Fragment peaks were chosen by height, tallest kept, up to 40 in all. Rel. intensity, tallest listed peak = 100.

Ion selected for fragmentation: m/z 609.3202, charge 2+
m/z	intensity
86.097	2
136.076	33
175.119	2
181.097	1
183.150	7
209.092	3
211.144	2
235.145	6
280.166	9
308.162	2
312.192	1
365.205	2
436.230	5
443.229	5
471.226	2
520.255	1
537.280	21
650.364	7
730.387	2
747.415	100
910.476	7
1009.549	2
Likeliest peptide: (-17.03)-QPVYPITGGFR, 99%
Mods: cyclisation to pyroglutamate on the N-terminus; Molecular formula: C58H84N14O15; Theoretical neutral mass: 1216.6241 Da; Mass error: +1.5 ppm; Bonds covered: 7 of 10; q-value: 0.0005; Protein: Lymphoid enhancer-binding factor 1 (LEF1, Q9UJU2); Taxon: Homo sapiens; Neutral mass: 1216.626 Da; Stretches of unproven order: Q1-P2, G8-F10
Labelled peaks: 86.097 [immonium L/I]; 136.076 [immonium Y]; 175.119 [y1+]; 181.097 [a2+]; 183.150 [internal PI-CO]; 209.092 [b2+]; 211.144 [internal PI]; 280.166 [a3+]; 308.162 [b3+]; 312.192 [internal PIT]; 365.205 [y7-H2O++]; 436.230 [y4+]; 443.229 [a4+]; 471.226 [b4+]; 520.255 [y5-NH3+]; 537.280 [y5+]; 650.364 [y6+]; 730.387 [y7-NH3+]; 747.415 [y7+]; 910.476 [y8+]; 1009.549 [y9+]

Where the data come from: Source organism: Homo sapiens. Recorded for this sample: extract: MHC class I immunoprecipitated peptides. Digestion: none; peptides measured without protease treatment. The data come from orbitrap.